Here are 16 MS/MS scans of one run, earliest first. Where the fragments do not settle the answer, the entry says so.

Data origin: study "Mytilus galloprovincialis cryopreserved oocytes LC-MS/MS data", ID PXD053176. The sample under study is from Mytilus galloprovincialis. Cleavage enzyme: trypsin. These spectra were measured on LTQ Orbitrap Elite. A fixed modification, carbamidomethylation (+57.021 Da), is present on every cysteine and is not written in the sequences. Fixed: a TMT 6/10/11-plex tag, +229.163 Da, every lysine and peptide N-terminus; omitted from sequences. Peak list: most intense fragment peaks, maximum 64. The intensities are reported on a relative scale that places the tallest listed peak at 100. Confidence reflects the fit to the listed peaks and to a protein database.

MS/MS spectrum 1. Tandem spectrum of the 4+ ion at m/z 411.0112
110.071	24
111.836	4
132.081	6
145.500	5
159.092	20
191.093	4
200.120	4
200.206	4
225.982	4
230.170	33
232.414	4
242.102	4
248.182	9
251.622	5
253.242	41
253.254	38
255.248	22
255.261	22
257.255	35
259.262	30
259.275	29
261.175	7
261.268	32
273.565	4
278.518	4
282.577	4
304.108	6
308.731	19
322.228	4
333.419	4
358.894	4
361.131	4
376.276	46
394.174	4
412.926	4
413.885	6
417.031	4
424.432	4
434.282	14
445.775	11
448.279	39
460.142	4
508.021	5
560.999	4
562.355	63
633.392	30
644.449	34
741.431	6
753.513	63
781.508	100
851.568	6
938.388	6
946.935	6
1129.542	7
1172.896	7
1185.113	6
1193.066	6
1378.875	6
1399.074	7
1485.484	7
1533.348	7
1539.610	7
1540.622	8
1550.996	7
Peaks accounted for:
* 376.276 = y1 +K
* 562.355 = y2 +W
* 633.392 = y3 +A
* 644.449 = b2 +GK
* 781.508 = b3 +H
* 261.175 = b3 3+
* 448.279 = b4 2+ +N
* 753.513 = a3
* 110.071 = immonium H
* 159.092 = immonium W
* 230.170 = intact tag
Best match: GKHNIAWK - almost certain

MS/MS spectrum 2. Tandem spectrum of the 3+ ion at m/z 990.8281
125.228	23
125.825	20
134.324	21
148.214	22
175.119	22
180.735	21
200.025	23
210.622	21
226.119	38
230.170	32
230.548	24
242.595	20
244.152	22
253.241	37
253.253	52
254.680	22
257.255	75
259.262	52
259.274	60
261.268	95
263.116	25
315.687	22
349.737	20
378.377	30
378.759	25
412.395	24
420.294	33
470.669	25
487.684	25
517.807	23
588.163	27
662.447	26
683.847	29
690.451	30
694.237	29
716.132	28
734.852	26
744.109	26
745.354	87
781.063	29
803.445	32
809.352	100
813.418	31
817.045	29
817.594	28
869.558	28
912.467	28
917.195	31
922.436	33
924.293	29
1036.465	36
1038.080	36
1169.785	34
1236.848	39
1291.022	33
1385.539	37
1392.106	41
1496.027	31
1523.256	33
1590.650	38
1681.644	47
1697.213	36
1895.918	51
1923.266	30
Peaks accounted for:
* 175.119 = y1 +R
* 690.451 = y4 +AKS
* 813.418 = y12 2+
* 912.467 = y14 2+ +PT
* 809.352 = b5
* 922.436 = b6 +L
* 745.354 = b5-CH4SO
* 230.170 = intact tag
Best match: TTM(ox)DDLPQPTGSWQEGYQAKSR - highly likely

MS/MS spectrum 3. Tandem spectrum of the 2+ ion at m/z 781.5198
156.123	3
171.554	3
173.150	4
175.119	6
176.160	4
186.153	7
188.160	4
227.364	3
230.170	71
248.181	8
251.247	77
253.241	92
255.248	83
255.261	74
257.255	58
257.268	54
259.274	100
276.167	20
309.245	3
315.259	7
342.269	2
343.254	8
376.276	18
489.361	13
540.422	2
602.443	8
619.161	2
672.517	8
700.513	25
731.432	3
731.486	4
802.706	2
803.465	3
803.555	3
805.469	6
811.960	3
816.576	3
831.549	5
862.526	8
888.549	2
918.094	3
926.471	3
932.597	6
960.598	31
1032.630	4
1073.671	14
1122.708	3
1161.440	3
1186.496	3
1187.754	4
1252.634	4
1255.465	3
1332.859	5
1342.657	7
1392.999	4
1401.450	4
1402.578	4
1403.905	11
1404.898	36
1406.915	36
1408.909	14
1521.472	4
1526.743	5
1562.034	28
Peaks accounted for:
* 376.276 = y1 +K
* 489.361 = y2 +L
* 602.443 = y3 +I
* 731.486 = y4 +E
* 862.526 = y5 +M
* 343.254 = b1 +L
* 700.513 = b2 +K
* 831.549 = b3 +M
* 960.598 = b4 +E
* 1073.671 = b5 +I
* 315.259 = a1
* 672.517 = a2
* 803.555 = a3
* 932.597 = a4
* 1562.034 = prec
* 230.170 = intact tag
Best match: LKMEILK - highly likely

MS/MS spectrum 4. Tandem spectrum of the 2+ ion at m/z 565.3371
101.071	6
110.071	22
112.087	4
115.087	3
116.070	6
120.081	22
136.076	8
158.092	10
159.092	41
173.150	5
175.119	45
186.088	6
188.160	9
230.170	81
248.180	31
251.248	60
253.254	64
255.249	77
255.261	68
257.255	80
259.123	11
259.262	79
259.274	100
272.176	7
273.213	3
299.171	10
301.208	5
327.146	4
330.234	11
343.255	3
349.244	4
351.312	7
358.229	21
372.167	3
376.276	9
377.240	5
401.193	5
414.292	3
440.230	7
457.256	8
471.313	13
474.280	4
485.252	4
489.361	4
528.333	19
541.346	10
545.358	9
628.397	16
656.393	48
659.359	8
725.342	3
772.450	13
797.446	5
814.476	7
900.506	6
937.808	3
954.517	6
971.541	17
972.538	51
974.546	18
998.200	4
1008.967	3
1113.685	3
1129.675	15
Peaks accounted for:
* 175.119 = y1 +R
* 474.280 = y3 +WL
* 659.359 = y5 +GQ
* 772.450 = y6 +L
* 358.229 = b1 +Q
* 471.313 = b2 +L
* 528.333 = b3 +G
* 656.393 = b4 +Q
* 158.092 = y1-NH3
* 457.256 = y3-NH3
* 330.234 = a1
* 628.397 = a4
* 1129.675 = prec
* 101.071 = immonium Q
* 112.087 = immonium R-NH3
* 159.092 = immonium W
* 230.170 = intact tag
Best match: QLGQWLR - about even / QIGQWLR - less likely
Leucine and isoleucine cannot be told apart here.

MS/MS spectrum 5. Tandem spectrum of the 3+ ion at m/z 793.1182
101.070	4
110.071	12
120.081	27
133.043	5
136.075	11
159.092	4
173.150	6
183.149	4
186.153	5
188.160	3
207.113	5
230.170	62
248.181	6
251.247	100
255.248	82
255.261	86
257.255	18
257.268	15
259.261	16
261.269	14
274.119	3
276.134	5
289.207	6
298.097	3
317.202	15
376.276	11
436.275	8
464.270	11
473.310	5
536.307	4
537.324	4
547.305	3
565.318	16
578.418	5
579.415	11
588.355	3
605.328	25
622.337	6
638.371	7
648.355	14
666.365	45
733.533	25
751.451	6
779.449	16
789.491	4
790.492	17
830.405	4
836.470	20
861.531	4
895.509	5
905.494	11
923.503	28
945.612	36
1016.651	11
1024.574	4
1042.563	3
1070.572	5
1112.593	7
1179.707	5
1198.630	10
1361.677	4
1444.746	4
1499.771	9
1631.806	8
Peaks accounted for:
* 376.276 = y1 +K
* 733.533 = y2 +K
* 945.612 = y4 +PD
* 473.310 = y4 2+
* 1016.651 = y5 +A
* 1179.707 = y6 +Y
* 317.202 = b1 +S
* 464.270 = b2 +F
* 565.318 = b3 +T
* 666.365 = b4 +T
* 779.449 = b5 +I
* 836.470 = b6 +G
* 923.503 = b7 +S
* 1070.572 = b8 +F
* 1198.630 = b9 +Q
* 547.305 = b3-H2O
* 648.355 = b4-H2O
* 905.494 = b7-H2O
* 289.207 = a1
* 436.275 = a2
* 537.324 = a3
* 638.371 = a4
* 751.451 = a5
* 895.509 = a7
* 101.070 = immonium Q
* 120.081 = immonium F
* 136.075 = immonium Y
* 230.170 = intact tag
Best match: SFTTIGSFQYAPDKK - almost certain

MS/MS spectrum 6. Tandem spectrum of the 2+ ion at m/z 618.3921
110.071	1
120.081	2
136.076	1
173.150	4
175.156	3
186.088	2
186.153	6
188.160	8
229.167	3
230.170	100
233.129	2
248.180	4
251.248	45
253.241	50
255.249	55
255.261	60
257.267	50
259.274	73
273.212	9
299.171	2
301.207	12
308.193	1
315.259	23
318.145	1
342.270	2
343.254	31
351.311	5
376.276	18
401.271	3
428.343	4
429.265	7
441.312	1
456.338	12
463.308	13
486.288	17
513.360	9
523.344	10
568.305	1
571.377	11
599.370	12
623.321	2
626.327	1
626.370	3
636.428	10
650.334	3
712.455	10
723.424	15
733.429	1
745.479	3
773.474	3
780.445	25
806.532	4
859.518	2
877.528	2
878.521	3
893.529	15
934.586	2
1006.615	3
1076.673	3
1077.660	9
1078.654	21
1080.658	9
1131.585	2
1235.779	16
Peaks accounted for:
* 376.276 = y1 +K
* 463.308 = y2 +S
* 626.370 = y3 +Y
* 723.424 = y4 +P
* 780.445 = y5 +G
* 893.529 = y6 +L
* 343.254 = b1 +L
* 456.338 = b2 +L
* 513.360 = b3 +G
* 773.474 = b5 +PY
* 315.259 = a1
* 428.343 = a2
* 745.479 = a5
* 1235.779 = prec
* 318.145 = int(GPY)
* 136.076 = immonium Y
* 230.170 = intact tag
Best match: LLGPYSK - highly likely
Probable second peptide in the scan: AQGILFK, charge 2, m/z 617.90; its peaks: b2 429.265, b3 486.288, y2 523.344, b4 599.370, y3 636.428, b5 712.455, y5 806.532, b6 859.518, y6 934.586

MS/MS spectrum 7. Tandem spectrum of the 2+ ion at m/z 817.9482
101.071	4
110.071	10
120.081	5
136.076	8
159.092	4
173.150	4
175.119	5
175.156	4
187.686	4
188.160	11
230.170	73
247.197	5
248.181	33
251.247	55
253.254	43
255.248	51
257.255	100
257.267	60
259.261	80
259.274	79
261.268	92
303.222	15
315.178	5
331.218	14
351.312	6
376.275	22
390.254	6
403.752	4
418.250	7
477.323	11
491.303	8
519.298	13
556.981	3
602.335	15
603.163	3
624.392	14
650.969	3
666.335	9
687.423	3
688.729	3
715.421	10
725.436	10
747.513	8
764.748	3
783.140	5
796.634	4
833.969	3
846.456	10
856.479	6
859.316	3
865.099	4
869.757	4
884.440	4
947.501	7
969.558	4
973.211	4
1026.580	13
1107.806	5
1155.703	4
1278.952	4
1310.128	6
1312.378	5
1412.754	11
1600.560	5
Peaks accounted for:
* 376.275 = y1 +K
* 477.323 = y2 +T
* 624.392 = y3 +F
* 725.436 = y4 +T
* 856.479 = y5 +M
* 969.558 = y6 +L
* 331.218 = b1 +T
* 418.250 = b2 +S
* 519.298 = b3 +T
* 666.335 = b4 +M(ox)
* 602.335 = b4-CH4SO
* 715.421 = b5-CH4SO
* 846.456 = b6-CH4SO
* 947.501 = b7-CH4SO
* 303.222 = a1
* 390.254 = a2
* 491.303 = a3
* 120.081 = immonium F
* 230.170 = intact tag
Best match: TSTM(ox)LMTFTK - highly likely

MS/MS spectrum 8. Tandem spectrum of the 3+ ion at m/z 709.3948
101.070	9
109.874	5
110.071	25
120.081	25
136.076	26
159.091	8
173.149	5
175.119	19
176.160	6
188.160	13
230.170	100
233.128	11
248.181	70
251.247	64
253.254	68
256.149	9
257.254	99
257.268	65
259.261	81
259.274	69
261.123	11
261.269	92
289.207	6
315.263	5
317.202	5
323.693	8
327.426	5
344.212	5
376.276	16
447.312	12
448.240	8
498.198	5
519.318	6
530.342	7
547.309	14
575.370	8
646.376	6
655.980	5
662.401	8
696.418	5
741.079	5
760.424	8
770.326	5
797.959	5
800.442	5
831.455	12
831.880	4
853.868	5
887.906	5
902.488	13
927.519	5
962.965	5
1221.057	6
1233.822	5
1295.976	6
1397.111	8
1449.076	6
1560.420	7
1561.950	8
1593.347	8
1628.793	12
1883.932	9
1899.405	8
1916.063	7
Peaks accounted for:
* 376.276 = y1 +K
* 447.312 = y2 +A
* 575.370 = y3 +Q
* 662.401 = y4 +S
* 448.240 = b2 +AM(ox)
* 547.309 = b3 +V
* 646.376 = b4 +V
* 760.424 = b5 +N
* 831.455 = b6 +A
* 902.488 = b7 +A
* 696.418 = b5-CH4SO
* 519.318 = a3
* 101.070 = immonium Q
* 136.076 = immonium Y
* 230.170 = intact tag
Best match: AM(ox)VVNAAQLASYSQAK - highly likely

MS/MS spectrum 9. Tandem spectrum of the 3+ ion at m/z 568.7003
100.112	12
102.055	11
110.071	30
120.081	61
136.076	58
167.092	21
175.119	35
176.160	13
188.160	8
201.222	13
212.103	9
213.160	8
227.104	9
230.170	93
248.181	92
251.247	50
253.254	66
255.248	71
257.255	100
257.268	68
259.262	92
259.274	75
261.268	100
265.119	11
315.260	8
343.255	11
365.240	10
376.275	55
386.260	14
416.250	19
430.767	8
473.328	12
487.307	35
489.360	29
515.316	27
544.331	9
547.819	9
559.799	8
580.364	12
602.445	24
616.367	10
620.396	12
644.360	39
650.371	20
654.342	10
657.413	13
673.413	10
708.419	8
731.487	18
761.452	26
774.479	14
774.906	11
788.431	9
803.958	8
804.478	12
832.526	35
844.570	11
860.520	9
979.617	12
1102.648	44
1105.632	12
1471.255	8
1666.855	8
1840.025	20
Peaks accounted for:
* 376.275 = y1 +K
* 489.360 = y2 +I
* 731.487 = y4 +LE
* 860.520 = y5 +E
* 430.767 = y5 2+
* 343.255 = b1 +L
* 844.570 = b4 +GKS
* 487.307 = b5 2+ +E
* 315.260 = a1
* 102.055 = immonium E
* 230.170 = intact tag
Best match: LGKSELEIK - about even / LGKSEELIK - less likely
These differ by one swap of neighbours.

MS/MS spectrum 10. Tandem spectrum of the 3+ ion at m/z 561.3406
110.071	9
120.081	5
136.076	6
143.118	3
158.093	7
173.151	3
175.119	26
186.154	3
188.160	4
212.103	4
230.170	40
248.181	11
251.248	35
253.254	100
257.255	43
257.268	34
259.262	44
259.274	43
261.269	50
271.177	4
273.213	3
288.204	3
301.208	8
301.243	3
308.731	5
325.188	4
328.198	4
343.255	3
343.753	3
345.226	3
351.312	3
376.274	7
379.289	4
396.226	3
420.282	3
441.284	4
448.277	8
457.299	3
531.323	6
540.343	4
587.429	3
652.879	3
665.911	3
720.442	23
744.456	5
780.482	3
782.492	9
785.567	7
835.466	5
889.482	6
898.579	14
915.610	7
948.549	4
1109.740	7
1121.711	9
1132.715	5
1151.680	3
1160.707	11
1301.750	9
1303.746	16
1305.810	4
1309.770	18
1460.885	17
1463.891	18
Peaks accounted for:
* 175.119 = y1 +R
* 288.204 = y2 +L
* 345.226 = y3 +G
* 720.442 = y6 +YVL
* 835.466 = y7 +D
* 948.549 = y8 +L
* 1305.810 = y9 +K
* 158.093 = y1-NH3
* 271.177 = y2-NH3
* 328.198 = y3-NH3
* 441.284 = y4-NH3
* 540.343 = y5-NH3
* 898.579 = b4-CH4SO
* 1160.707 = b6-CH4SO
* 136.076 = immonium Y
* 230.170 = intact tag
Best match: M(ox)KLDYVLGLR - highly likely

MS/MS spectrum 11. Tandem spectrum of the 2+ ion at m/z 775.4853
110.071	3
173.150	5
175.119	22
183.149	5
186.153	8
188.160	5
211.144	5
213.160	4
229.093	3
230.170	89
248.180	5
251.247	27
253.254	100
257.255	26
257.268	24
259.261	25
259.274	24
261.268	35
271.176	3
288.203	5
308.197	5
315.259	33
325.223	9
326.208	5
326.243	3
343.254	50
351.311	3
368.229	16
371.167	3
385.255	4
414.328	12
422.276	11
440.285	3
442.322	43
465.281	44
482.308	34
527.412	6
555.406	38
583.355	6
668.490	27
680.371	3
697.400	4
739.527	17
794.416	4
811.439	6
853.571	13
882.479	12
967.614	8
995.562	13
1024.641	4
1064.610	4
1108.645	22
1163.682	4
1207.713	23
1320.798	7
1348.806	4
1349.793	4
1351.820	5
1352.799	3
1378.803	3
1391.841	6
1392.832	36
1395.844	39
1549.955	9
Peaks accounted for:
* 175.119 = y1 +R
* 288.203 = y2 +L
* 385.255 = y3 +P
* 482.308 = y4 +P
* 583.355 = y5 +T
* 697.400 = y6 +N
* 811.439 = y7 +N
* 882.479 = y8 +A
* 995.562 = y9 +I
* 1108.645 = y10 +I
* 1207.713 = y11 +V
* 343.254 = b1 +L
* 442.322 = b2 +V
* 555.406 = b3 +I
* 668.490 = b4 +I
* 739.527 = b5 +A
* 853.571 = b6 +N
* 967.614 = b7 +N
* 271.176 = y2-NH3
* 368.229 = y3-NH3
* 465.281 = y4-NH3
* 680.371 = y6-NH3
* 794.416 = y7-NH3
* 315.259 = a1
* 414.328 = a2
* 527.412 = a3
* 1549.955 = prec
* 183.149 = int(PL-CO)
* 211.144 = int(PL)
* 213.160 = int(VI)
* 229.093 = int(NN)
* 308.197 = int(PPL)
* 326.243 = int(VII)
* 230.170 = intact tag
Best match: LVIIANNTPPLR - almost certain

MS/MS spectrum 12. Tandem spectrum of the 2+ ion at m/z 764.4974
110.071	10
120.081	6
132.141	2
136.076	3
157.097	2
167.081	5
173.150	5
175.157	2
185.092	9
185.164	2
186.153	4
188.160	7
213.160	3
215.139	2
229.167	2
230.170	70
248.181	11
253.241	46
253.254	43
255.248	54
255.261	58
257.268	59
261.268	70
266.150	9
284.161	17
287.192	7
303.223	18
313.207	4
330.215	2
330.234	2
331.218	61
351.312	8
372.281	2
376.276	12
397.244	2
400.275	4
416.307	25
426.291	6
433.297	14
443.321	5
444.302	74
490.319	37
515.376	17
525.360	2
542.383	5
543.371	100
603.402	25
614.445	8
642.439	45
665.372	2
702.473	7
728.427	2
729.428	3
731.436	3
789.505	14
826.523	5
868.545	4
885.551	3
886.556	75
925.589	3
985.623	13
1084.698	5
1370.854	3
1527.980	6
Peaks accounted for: none made
Best match: no reliable match

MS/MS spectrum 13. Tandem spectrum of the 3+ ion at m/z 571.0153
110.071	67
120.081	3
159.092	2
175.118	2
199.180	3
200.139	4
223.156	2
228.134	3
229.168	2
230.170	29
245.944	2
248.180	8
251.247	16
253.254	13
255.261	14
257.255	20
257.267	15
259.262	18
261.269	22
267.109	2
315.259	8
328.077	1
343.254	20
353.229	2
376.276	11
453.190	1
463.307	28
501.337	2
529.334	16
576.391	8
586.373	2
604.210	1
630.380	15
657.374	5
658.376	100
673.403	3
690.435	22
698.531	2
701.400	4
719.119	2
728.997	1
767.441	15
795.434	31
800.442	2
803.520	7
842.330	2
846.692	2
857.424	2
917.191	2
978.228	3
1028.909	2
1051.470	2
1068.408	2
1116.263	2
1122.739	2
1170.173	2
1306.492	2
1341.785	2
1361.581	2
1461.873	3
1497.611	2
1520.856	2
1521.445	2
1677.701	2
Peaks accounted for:
* 376.276 = y1 +K
* 463.307 = y2 +S
* 576.391 = y3 +I
* 690.435 = y4 +N
* 803.520 = y5 +I
* 343.254 = b1 +I
* 529.334 = b2 +W
* 658.376 = b3 +E
* 795.434 = b4 +H
* 223.156 = y2-H2O 2+
* 673.403 = y4-NH3
* 315.259 = a1
* 501.337 = a2
* 630.380 = a3
* 767.441 = a4
* 200.139 = int(IN-CO)
* 228.134 = int(IN)
* 267.109 = int(EH)
* 453.190 = int(WEH)
* 110.071 = immonium H
* 159.092 = immonium W
* 230.170 = intact tag
Best match: IWEHLINISK - almost certain

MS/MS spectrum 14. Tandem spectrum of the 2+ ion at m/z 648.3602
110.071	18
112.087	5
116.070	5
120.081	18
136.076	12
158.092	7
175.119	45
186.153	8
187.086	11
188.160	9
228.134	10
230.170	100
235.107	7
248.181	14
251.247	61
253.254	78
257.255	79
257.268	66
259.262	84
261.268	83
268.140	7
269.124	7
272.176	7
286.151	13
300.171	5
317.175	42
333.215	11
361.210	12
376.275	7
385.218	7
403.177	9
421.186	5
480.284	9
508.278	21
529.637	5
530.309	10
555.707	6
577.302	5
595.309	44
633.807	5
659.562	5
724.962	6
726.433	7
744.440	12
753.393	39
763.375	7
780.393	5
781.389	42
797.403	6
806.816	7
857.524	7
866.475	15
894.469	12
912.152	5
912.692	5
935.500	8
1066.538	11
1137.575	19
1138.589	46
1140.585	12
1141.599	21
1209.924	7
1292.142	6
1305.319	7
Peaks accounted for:
* 175.119 = y1 +R
* 935.500 = y7
* 361.210 = b1 +M
* 508.278 = b2 +F
* 595.309 = b3 +S
* 781.389 = b4 +W
* 894.469 = b5 +I
* 158.092 = y1-NH3
* 286.151 = y2-NH3
* 385.218 = y3-NH3
* 577.302 = b3-H2O
* 763.375 = b4-H2O
* 333.215 = a1
* 480.284 = a2
* 753.393 = a4
* 866.475 = a5
* 403.177 = int(FSW-H2O)
* 421.186 = int(FSW)
* 112.087 = immonium R-NH3
* 120.081 = immonium F
* 230.170 = intact tag
Best match: MFSWIVQR - more likely than not

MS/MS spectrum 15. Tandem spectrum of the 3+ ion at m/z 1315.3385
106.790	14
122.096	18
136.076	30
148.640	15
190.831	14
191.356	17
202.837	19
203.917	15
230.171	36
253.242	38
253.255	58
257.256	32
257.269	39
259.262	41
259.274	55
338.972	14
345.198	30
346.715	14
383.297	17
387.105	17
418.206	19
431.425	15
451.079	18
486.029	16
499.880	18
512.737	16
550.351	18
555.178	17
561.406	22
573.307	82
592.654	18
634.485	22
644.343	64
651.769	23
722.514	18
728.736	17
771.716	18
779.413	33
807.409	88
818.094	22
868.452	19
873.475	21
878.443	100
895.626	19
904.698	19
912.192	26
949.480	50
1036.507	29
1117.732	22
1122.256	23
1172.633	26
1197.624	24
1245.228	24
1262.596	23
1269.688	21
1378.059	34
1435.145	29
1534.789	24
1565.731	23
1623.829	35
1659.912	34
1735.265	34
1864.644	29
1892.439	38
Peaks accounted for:
* 1172.633 = y7
* 1659.912 = y11
* 345.198 = b1 +D
* 573.307 = b3 +ID
* 644.343 = b4 +A
* 807.409 = b5 +Y
* 878.443 = b6 +A
* 949.480 = b7 +A
* 1036.507 = b8 +S
* 779.413 = a5
* 418.206 = int(QFAA)
* 136.076 = immonium Y
* 230.171 = intact tag
Best match: DIDAYAASNSGQTSSQFAAGLFNLLAGKYYWR - highly likely

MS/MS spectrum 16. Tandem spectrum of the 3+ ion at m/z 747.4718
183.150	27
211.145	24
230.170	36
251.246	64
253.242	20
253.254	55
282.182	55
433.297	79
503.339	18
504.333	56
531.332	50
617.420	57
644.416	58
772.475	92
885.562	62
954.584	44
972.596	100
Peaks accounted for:
* 433.297 = y2 +GK
* 504.333 = y3 +A
* 617.420 = y4 +L
* 531.332 = b3 +TSI
* 644.416 = b4 +I
* 772.475 = b5 +Q
* 885.562 = b6 +L
* 972.596 = b7 +S
* 954.584 = b7-H2O
* 503.339 = a3
* 183.150 = int(PL-CO)
* 211.145 = int(PL)
* 282.182 = int(PLA)
* 230.170 = intact tag
Best match: TSIIQLSPLAALSVLAGK - highly likely